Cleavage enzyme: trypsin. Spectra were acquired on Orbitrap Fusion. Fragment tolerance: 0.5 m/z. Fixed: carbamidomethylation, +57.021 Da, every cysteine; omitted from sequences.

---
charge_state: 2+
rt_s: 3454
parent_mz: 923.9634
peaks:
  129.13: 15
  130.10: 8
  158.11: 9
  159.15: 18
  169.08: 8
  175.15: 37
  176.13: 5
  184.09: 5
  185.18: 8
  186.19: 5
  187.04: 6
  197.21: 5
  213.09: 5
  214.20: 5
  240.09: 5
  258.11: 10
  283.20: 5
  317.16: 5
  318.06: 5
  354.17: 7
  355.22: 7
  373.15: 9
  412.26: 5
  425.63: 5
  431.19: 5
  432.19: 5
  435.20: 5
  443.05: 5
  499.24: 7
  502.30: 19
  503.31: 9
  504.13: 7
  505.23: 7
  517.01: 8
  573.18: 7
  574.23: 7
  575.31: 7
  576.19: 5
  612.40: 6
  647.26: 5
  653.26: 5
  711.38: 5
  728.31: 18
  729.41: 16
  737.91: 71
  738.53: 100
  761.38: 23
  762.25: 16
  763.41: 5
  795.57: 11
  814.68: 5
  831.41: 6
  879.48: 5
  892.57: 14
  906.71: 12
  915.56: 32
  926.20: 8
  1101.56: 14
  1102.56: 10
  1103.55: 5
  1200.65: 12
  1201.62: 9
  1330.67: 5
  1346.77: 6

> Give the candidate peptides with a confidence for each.
1. WADGSIVSFRPEANAAR: high

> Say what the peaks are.
737.91 y14²⁺, 175.15 y1, 502.30 y5, 728.31 y7, 729.41 b7, 1101.56 b10-H2O or y10-NH3, 1200.65 y11-NH3, 795.57 y15²⁺, 258.11 b2, 373.15 b3, 158.11 y1-NH3, 1201.62 y11-NH3+i, 499.24 b5-H2O, 612.40 b6-H2O, 240.09 b2-H2O, 431.19 y4, 317.16 y3, 1330.67 y12, 412.26 b4-H2O

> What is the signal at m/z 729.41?
The m/z 729.41 peak is b7, meaning the first 7 residues (WADGSIV), charge 1+.